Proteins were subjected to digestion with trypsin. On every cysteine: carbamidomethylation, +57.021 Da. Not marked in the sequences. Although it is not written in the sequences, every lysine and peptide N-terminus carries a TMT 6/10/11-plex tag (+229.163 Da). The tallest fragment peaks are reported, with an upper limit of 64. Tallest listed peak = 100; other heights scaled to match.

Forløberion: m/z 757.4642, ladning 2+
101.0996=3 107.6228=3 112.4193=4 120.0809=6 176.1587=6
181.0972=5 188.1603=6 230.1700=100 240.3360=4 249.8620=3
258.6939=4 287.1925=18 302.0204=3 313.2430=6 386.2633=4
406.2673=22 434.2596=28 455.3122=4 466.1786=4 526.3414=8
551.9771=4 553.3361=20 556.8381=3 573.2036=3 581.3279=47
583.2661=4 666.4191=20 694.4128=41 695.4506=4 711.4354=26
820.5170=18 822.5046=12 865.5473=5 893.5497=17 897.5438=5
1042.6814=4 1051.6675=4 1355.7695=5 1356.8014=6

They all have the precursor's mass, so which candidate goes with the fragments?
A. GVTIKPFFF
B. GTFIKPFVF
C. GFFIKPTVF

GFFIKPTVF, candidate C.

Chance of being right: 95%
Marked peaks: F immonium at 120.0809, whole tag at 230.1700, b1+ at 287.1925, a2+ at 406.2673, b2+ at 434.2596, b5++ at 526.3414, a3+ at 553.3361, b3+ at 581.3279, b8-NH3++ at 666.4191, b4+ at 694.4128, y5+ at 820.5170, b5+ at 1051.6675